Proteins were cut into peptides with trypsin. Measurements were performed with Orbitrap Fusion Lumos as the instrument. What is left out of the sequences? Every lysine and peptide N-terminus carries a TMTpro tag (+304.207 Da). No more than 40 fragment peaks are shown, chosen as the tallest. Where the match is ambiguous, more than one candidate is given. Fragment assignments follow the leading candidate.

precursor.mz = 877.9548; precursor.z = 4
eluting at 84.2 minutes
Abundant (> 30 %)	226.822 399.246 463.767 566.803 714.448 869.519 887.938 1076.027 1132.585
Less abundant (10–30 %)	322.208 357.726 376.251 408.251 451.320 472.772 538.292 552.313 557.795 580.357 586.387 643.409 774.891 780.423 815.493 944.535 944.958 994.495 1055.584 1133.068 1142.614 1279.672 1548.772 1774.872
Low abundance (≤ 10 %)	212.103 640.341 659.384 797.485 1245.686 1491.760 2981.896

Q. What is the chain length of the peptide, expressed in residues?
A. The peptide has 32 residues.

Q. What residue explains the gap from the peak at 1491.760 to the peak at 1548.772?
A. The match is glycine (G): gap 57.012, residue mass 57.021.

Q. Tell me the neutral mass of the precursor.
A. It is 3507.790 Da, since (m/z − 1.00728) × 4 gives that value.

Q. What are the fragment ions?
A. [(887.94, "y18++"), (714.45, "b5"), (869.52, "y9"), (1076.03, "y21++"), (774.89, "y16++"), (376.25, "b1"), (944.54, "b7"), (586.39, "b3"), (643.41, "b4"), (1142.61, "y12"), (944.96, "y19++"), (994.50, "y20++"), (1055.58, "y11"), (1279.67, "y13"), (815.49, "b6"), (1548.77, "y16"), (1774.87, "y18"), (640.34, "y13++"), (212.10, "int. NP"), (1245.69, "b10"), (659.38, "y7"), (797.49, "b6-H2O"), (1491.76, "y15")]

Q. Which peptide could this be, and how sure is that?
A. {"APLGATEMGLIYVNPEGPDHSGEPLSAAAAIR": "confident"}

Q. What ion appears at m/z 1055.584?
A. m/z 1055.584 is y11: the last 11 residues (GEPLSAAAAIR), charge 1+.

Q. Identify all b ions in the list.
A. b1, b3, b4, b5, b6, b7 and b10.

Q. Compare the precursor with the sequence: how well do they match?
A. The deviation from the calculated m/z of 877.9571 is -2.6 ppm.